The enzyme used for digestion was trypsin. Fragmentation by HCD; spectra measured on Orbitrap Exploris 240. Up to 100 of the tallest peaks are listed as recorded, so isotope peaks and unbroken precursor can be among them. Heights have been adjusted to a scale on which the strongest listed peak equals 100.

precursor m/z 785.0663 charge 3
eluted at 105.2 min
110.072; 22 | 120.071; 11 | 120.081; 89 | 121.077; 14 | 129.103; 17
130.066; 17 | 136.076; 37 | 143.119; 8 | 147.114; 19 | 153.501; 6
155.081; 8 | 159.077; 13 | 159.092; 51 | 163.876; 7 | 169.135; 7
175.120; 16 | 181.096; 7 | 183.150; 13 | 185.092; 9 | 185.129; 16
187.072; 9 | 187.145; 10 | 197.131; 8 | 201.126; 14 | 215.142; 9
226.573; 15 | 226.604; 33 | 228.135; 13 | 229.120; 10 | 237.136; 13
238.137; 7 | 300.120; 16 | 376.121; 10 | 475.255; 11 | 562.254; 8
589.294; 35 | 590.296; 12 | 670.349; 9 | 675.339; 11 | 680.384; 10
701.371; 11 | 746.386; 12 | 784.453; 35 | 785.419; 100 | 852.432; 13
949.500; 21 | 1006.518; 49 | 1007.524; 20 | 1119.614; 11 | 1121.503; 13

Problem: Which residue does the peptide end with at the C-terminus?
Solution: That is lysine (K).

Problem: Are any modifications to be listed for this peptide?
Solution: Affirmative: deamidation on N1.

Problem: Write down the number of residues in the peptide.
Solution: Residues: 21.

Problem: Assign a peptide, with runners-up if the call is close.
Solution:
  N(deam)AFDLLAMEDLIGPDTLNYVK [95%]

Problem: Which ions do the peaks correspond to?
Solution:
  120.081 F immonium
  129.103 y1-H2O+
  136.076 Y immonium
  147.114 y1+
  155.081 internal-GP
  159.077 a2+
  185.129 internal-LA
  187.072 b2+
  187.145 internal-TL-CO
  197.131 internal-TL-H2O
  201.126 internal-DL-CO
  215.142 internal-TL
  228.135 internal-LN
  229.120 internal-DL
  376.121 internal-MED
  475.255 y8++
  562.254 b5+
  675.339 b6+
  746.386 b7+
  852.432 y7+
  949.500 y8+
  1006.518 y9+
  1007.524 y9+ iso1
  1119.614 y10+
  1121.503 b10+

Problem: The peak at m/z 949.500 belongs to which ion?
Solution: The ion at m/z 949.500 is y8+, corresponding to the last 8 residues (PDTLNYVK), charge 1+.

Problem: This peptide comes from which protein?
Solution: Photosynthetic NDH subunit of lumenal location 3, chloroplastic (PNSL3, Q9SGH4), residues 126 to 146 (shared; other genes: 1).

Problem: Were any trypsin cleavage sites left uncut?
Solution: No.

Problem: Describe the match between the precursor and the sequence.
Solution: The deviation from the calculated m/z of 785.0592 is +9.0 ppm.